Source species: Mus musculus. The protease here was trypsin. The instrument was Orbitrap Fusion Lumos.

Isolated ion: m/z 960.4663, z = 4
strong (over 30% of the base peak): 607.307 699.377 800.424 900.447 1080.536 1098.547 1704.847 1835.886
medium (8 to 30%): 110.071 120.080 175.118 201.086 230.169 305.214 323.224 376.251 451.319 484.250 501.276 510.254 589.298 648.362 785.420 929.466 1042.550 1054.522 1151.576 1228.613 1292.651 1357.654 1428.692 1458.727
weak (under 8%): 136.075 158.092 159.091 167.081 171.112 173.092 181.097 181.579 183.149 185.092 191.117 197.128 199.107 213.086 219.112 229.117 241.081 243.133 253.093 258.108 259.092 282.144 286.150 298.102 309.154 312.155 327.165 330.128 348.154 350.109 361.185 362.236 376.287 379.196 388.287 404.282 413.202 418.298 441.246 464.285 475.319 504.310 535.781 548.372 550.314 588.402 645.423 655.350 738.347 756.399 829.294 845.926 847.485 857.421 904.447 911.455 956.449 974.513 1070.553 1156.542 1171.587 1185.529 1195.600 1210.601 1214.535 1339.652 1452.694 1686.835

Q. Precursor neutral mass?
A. With 1.00728 as the proton mass, (m/z − 1.00728) × 4 = 3837.836 Da.

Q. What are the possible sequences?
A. (+304.21)-AQGSHDPTPPPSLDMFAEEVAEGELETPTPTQR
Confidence in the match: 0.99
Other candidates: none found

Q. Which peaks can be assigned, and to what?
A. 175.118 (y1); 501.276 (y4); 699.377 (y6); 800.424 (y7); 929.466 (y8); 1042.550 (y9); 1171.587 (y10); 1228.613 (y11); 1357.654 (y12); 1428.692 (y13); 376.251 (b1); 504.310 (b2); 648.362 (b4); 785.420 (b5); 900.447 (b6); 1098.547 (b8); 1195.600 (b9); 1292.651 (b10); 1704.847 (b14); 1835.886 (b15); 1156.542 (b19^2+); 158.092 (y1-NH3); 286.150 (y2-NH3); 484.250 (y4-NH3); 911.455 (y8-H2O); 1210.601 (y11-H2O); 1339.652 (y12-H2O); 1080.536 (b8-H2O); 589.298 (b9-H2O^2+); 1458.727 (b12-H2O); 1686.835 (b14-H2O); 1070.553 (a8); 167.081 (internal PS-H2O); 171.112 (internal VA); 173.092 (internal AE-CO); 181.097 (internal PT-H2O); 185.092 (internal PS); 191.117 (internal FA-CO); 199.107 (internal PT); 201.086 (internal AE); 213.086 (internal DP); 219.112 (internal FA); 229.117 (internal LD); 241.081 (internal EE-H2O); 243.133 (internal EL); 253.093 (internal HD); 258.108 (internal AEG); 259.092 (internal EE); 282.144 (internal PPS); 309.154 (internal PTQ-H2O); 327.165 (internal PTQ); 330.128 (internal AEE); 348.154 (internal FAE); 379.196 (internal PPPS); 413.202 (internal PSLD); 510.254 (internal PPSLD); 607.307 (internal PPPSLD); 110.071 (immonium H); 120.080 (immonium F); 305.214 (intact tag)

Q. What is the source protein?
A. CD2 antigen cytoplasmic tail-binding protein 2 (Cd2bp2, Q9CWK3), residues 237 to 269.

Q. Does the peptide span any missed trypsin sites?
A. None.